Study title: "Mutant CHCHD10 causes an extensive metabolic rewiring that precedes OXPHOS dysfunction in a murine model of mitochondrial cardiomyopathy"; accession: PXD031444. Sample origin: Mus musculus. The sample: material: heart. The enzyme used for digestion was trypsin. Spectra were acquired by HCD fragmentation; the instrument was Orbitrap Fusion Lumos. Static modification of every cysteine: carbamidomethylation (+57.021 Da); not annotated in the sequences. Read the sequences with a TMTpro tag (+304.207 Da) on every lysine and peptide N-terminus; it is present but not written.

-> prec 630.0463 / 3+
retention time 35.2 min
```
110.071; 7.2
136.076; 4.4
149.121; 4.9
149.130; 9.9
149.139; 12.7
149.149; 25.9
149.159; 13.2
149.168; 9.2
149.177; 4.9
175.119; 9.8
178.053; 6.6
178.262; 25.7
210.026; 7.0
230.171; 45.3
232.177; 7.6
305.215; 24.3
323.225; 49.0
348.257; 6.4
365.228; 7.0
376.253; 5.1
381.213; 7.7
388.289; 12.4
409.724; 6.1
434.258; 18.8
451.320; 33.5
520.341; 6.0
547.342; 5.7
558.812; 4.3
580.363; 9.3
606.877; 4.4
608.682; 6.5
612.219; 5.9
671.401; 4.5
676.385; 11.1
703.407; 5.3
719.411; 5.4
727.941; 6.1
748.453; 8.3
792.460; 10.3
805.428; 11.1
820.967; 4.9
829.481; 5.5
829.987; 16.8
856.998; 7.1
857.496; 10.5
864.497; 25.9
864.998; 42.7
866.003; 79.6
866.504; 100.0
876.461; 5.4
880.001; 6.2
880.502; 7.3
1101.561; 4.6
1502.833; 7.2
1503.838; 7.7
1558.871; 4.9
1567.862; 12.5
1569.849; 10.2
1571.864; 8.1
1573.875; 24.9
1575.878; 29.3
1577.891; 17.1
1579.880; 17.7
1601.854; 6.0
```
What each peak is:
451.320 y1
580.363 y2
606.877 y5 2+
671.401 y6 2+
727.941 y7 2+
434.258 b1
547.342 b2
676.385 b3
805.428 b4
876.461 b5
719.411 b7 2+
305.215 intact tag
Potential peptides:
1. ELEEAKEK | high, 90%
Elemental formula: C65[13C]21H145N13[15N]6O26; Calculated mass: 1887.1135 Da; Precursor error: +1.9 ppm; Share of listed intensity explained: 15%; Backbone bonds with an ion: 7 of 7; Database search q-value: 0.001; Organism: Mus musculus; Precursor neutral mass: 1887.117 Da; Order taken from the database: none